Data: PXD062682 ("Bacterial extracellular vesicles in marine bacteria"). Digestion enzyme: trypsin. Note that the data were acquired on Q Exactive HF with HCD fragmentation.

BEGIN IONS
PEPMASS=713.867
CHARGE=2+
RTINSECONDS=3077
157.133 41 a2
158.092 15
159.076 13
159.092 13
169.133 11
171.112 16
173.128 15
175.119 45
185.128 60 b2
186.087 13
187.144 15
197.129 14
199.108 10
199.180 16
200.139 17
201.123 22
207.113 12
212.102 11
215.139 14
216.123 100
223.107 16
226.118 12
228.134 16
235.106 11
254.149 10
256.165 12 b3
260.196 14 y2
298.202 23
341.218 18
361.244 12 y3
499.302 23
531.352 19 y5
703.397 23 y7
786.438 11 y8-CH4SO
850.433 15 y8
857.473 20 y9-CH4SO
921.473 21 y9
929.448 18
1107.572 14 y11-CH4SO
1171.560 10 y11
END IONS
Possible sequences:
  IAASYAM[Oxidation]GN[Deamidated]GLTLK: 98%
Mods: oxidation on M7 and deamidation on N9
Calculated monoisotopic mass: 1425.7174 Da
Matched intensity: 34%
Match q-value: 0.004
Measured neutral mass: 1425.719 Da